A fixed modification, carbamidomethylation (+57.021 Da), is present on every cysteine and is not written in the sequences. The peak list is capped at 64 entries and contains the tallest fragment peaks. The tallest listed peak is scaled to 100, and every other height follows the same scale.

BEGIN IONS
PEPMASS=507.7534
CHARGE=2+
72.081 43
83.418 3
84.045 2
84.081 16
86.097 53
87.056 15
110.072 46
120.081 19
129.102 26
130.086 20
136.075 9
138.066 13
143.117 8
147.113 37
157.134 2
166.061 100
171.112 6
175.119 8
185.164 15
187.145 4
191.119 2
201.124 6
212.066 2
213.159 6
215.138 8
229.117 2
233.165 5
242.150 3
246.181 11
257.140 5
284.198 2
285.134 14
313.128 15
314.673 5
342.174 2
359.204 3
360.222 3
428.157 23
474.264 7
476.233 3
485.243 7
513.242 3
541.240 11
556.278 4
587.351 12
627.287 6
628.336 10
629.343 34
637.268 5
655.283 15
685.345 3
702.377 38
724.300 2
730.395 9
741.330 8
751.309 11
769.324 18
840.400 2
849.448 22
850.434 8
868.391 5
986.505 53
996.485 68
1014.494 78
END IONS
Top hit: (fo)-HFDLNNVK (prob. 80%)
Observed mass: 1013.492 Da
Annotation:
166.061	b1
1014.494	parent
86.097	immonium L/I
110.072	immonium H
72.081	immonium V
702.377	y6
147.113	y1
129.102	y1-H2O
428.157	b3
849.448	y7
130.086	y1-NH3
120.081	immonium F
769.324	b6
84.081	immonium K-NH3
655.283	b5
313.128	b2
87.056	immonium N
285.134	a2
138.066	a1
587.351	y5
246.181	y2
751.309	b6-H2O
541.240	b4
741.330	a6
474.264	y4
201.124	DL-CO internal
627.287	a5
637.268	b5-H2O
868.391	b7
513.242	a4
360.222	y3
685.345	y6-NH3
342.174	LNN internal
840.400	a7
229.117	DL internal

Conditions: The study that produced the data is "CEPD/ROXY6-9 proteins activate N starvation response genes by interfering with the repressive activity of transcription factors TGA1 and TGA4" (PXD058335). The sample was sourced from Arabidopsis thaliana. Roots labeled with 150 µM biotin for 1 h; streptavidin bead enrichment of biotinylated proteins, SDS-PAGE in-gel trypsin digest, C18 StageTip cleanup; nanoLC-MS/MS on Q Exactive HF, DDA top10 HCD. Experimental condition: strain: Col-0; material: root; treatment: biotin 150 µM, 1 h; extract: streptavidin pull-down of biotinylated proteins. Proteins were digested with trypsin. The data come from Q Exactive HF. Charge deconvolution was applied to those fragments whose charge was readable.